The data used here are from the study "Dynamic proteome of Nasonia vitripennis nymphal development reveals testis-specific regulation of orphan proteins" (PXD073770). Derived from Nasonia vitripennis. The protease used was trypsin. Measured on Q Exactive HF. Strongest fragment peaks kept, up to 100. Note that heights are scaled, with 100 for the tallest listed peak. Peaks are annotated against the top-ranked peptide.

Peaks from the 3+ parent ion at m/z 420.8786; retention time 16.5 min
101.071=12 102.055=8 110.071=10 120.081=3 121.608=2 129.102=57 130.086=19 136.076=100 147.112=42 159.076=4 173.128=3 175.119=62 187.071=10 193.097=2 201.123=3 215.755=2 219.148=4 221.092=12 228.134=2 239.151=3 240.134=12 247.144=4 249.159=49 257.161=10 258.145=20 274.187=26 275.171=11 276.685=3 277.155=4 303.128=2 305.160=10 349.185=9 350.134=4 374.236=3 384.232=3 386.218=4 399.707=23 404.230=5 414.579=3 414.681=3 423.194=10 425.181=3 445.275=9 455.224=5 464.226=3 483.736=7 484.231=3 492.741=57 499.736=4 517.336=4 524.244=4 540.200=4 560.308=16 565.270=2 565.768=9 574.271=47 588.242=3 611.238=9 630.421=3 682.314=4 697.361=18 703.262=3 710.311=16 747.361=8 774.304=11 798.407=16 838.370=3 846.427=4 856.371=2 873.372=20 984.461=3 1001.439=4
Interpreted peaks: {"y1": 147.112, "y2": 275.171, "y3": 374.236, "y4": 445.275, "y5": 560.308, "y6": 697.361, "y6++": 349.185, "y7": 798.407, "y7++": 399.707, "y8++": 464.226, "y9": 984.461, "y9++": 492.741, "y10++": 574.271, "b2": 277.155, "y1-H2O": 129.102, "y1-NH3": 130.086, "y2-H2O": 257.161, "y2-NH3": 258.145, "y8-H2O++": 455.224, "y9-H2O++": 483.736, "y9-NH3++": 484.231, "y10-H2O++": 565.270, "a2": 249.159, "int. GE-CO": 159.076, "int. GE": 187.071, "int. YG-CO": 193.097, "int. YG": 221.092, "int. VQ": 228.134, "int. YGE": 350.134, "int. HDAV": 423.194, "Q immonium": 101.071, "E immonium": 102.055, "H immonium": 110.071, "Y immonium": 136.076}
Match: IYGETHDAVQK
Match confidence: 99%
Modifications: none; Calculated monoisotopic mass: 1259.6146 Da; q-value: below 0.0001; Protein match: Agenet-like domain-containing protein (100121281, A0A7M7HC41); Location: 289-299; Residues whose order the peaks leave open: none